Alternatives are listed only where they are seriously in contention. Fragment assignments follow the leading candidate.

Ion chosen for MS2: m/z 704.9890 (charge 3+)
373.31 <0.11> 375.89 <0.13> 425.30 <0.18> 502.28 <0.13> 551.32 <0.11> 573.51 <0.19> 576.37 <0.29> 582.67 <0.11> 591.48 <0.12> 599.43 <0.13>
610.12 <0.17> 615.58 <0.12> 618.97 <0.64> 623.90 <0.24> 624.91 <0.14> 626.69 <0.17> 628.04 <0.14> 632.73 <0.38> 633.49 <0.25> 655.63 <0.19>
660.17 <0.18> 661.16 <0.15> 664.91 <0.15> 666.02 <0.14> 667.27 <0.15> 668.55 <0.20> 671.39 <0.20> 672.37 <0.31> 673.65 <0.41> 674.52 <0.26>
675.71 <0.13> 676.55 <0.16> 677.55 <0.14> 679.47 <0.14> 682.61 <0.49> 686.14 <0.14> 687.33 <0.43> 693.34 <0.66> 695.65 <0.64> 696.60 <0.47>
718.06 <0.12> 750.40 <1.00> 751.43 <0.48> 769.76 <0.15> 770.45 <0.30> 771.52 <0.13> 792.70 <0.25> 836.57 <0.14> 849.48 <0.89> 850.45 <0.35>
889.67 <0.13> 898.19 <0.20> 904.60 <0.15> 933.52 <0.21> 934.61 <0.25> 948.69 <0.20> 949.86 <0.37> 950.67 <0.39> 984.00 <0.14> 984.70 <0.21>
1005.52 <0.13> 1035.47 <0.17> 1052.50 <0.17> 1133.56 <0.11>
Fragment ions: y5 576.37, y6 750.40, y6(2+) 375.89, y7 849.48, b12(2+) 682.61, b13(2+) 769.76, b15(2+) 898.19, b16(2+) 948.69, y11(2+) or b11(2+) 632.73, y6 isotope 751.43
Candidates:
* EKNNNYSADDIVC[Propionamide]QETAK	uncertain
Neutral mass: 2111.945 Da

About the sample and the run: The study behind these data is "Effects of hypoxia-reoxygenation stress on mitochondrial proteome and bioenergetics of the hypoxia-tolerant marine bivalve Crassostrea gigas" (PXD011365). Sample source (organism): Magallana gigas. Proteins were cut into peptides with trypsin. MS/MS fragmentation: CID. Fragments were measured at unit resolution, so match them within 0.5 m/z.